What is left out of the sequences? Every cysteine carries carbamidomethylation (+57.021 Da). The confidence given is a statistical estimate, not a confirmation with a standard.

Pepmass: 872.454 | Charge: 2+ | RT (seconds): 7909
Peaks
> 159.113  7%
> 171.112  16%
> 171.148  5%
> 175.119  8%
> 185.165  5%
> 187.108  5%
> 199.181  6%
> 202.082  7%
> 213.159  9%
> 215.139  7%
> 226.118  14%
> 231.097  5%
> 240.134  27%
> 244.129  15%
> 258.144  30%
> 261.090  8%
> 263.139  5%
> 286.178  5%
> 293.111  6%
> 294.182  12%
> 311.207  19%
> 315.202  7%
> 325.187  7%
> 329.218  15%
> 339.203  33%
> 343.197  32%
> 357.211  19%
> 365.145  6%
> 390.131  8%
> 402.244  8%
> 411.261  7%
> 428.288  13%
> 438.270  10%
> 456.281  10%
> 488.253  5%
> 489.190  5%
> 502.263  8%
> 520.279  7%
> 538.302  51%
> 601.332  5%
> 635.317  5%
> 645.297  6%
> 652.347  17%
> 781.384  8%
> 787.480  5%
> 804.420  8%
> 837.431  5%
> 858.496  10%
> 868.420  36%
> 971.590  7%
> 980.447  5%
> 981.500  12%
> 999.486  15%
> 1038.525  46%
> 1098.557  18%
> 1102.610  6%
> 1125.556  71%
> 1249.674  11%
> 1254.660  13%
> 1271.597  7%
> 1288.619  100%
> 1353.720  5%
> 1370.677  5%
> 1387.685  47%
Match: IGSVVYSGISENPFFK
Reliability: 0.99
Elemental formula: C82H122N18O24
Bond coverage: 12 of 15
Source protein: Cell shape-determining protein MreC (aq_847, O67014)
Neutral mass: 1742.893 Da
Residues the ladder does not order: I1-G2, P13-F14, F15-K16
Fragment annotation: y2 at 294.18, y4 at 538.30, y5 at 652.35, y6 at 781.38, y7 at 868.42, y8 at 981.50, y9 at 1038.53, y10 at 1125.56, y11 at 1288.62, y12 at 1387.69, b2 at 171.11, b3 at 258.14, b4 at 357.21, b5 at 456.28, y5-NH3 at 635.32, y11-NH3 at 1271.60, b3-H2O at 240.13, b4-H2O at 339.20, b5-H2O at 438.27, b6-H2O at 601.33, a4 at 329.22, a5 at 428.29, internal SV-CO at 159.11, internal SV at 187.11, internal GSV-H2O at 226.12, internal GSV at 244.13, internal VY at 263.14, internal SVV at 286.18, internal GSVV at 343.20

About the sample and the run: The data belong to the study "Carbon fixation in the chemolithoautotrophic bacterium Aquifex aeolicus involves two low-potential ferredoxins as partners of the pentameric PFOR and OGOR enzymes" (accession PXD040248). The material is from Aquifex aeolicus. Recorded for this sample: strain: VF5; material: cells; medium: SME mineral medium with thiosulfate under H2/CO2; time: late exponential phase; extract: total protein extract (5% SDS), S-Trap digestion. The peptides come from proteins digested with trypsin. The instrument was Q Exactive, and the fragmentation method was HCD.